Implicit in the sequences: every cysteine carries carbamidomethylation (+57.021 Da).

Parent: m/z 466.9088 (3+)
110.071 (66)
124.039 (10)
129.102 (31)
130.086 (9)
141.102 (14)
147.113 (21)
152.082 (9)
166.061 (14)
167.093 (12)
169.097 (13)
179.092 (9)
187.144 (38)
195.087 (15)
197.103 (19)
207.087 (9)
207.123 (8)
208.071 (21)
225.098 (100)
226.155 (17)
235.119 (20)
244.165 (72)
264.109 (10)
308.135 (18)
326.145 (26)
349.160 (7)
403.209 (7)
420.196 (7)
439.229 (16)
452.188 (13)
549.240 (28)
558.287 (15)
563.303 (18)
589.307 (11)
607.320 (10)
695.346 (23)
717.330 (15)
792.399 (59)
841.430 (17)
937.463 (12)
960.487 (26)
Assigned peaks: b2 (225.098) | y2 (244.165) | immonium H (110.071) | y7 (792.399) | y1-H2O (129.102) | internal-PHNAE (549.240) | y9 (960.487) | b3 (326.145) | y6 (695.346) | y1 (147.113) | internal-PH (235.119) | a2 (197.103) | b3-H2O (308.135) | y2-H2O (226.155) | b8 (841.430) | b4 (439.229) | y5 (558.287) | internal-PA-CO (141.102) | internal-PA (169.097) | internal-HNAE (452.188) | b9-H2O (937.463) | b6-H2O (589.307) | b6 (607.320) | y1-NH3 (130.086) | b2-H2O (207.087) | internal-PH-CO (207.123) | internal-PHN (349.160) | internal-APHN (420.196) | internal-PAPH (403.209)
Match: SHTLPAPHNAEPK (99%)
Intensity explained: 80%
Backbone bonds with an ion: 8 of 12
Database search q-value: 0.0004
Residues the ladder does not order: S1-H2, P5-A6, N9-E11

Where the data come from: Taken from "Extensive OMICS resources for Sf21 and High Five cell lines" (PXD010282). The study's record names Spodoptera frugiperda and Trichoplusia ni. Proteins were subjected to digestion with trypsin. Fragments with a clear isotope pattern were recalculated as singly charged ions.